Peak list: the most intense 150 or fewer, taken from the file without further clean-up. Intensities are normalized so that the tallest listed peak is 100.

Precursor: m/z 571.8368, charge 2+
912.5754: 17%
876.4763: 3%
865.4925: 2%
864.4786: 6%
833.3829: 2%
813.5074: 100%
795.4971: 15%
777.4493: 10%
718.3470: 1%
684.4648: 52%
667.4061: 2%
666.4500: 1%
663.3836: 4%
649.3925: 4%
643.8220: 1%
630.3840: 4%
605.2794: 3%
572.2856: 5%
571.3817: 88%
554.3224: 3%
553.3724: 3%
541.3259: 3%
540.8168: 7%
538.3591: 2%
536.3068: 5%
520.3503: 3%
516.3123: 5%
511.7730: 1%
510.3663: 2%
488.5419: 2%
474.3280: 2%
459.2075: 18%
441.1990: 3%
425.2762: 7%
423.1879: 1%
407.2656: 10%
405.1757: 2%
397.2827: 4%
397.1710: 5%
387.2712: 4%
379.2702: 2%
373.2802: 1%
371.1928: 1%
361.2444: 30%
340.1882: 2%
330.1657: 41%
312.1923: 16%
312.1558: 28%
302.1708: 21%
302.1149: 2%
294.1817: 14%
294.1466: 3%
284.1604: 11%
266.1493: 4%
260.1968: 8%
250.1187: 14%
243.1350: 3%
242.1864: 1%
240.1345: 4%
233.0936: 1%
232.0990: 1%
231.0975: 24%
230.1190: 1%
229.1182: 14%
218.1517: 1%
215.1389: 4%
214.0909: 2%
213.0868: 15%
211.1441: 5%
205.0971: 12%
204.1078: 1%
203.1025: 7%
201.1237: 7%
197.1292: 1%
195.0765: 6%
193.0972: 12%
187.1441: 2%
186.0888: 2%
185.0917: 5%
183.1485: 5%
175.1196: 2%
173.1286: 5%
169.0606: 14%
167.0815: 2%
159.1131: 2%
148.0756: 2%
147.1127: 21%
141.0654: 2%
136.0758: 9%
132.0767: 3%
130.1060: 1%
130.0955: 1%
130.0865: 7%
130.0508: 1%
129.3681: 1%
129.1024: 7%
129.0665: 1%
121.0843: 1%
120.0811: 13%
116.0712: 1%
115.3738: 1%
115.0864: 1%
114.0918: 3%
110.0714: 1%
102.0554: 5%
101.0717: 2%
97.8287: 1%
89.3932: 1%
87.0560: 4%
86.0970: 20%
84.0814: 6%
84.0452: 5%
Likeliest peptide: (fo)-TTVELPITIK
Certainty: 80%
Also possible: TT(fo)VELPITIK, probability 5%
Source protein: DUF2911 domain-containing protein (SAMN05444388_11275, A0A1M5TY20)
Position in protein: 178-187
Taxon: Flavobacterium johnsoniae
Annotation, assuming the first: 813.5074 = y7, 684.4648 = y6, 330.1657 = b3, 361.2444 = y3, 312.1558 = b3-H2O, 231.0975 = b2, 302.1708 = a3, 147.1127 = y1, 86.0970 = imm L/I, 459.2075 = b4, 912.5754 = y8, 312.1923 = internal-PIT, 213.0868 = b2-H2O, 795.4971 = y7-H2O, 294.1817 = internal-PIT-H2O, 229.1182 = internal-VE, 260.1968 = y2, 130.0865 = y1-NH3, 425.2762 = internal-LPIT, 203.1025 = a2, 129.1024 = y1-H2O, 201.1237 = internal-TV, 84.0814 = imm K-NH3, 211.1441 = internal-LP, 84.0452 = imm E-H2O, 102.0554 = a1, 173.1286 = internal-TV-CO, 183.1485 = internal-LP-CO, 215.1389 = internal-IT, 441.1990 = b4-H2O, 243.1350 = internal-EL, 553.3724 = y5-H2O, 474.3280 = y4, 340.1882 = internal-ELP, 187.1441 = internal-IT-CO, 214.0909 = b2-H2O isotope, 666.4500 = y6-H2O, 197.1292 = internal-IT-H2O, 230.1190 = internal-VE isotope, 130.0508 = b1, 232.0990 = b2 isotope, 242.1864 = y2-H2O, 204.1078 = a2 isotope

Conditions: The sample was prepared from Flavobacterium johnsoniae. Recorded for this sample: strain: CJ1827 (streptomycin-resistant derivative of ATCC 17061); material: cell lysate; medium: Casitone Yeast Extract (CYE); extract: anti-GFP co-immunoprecipitation after DSSO cross-linking. Proteins were digested with trypsin. The instrument in this experiment was Q Exactive Plus. Charge deconvolution was applied to those fragments whose charge was readable.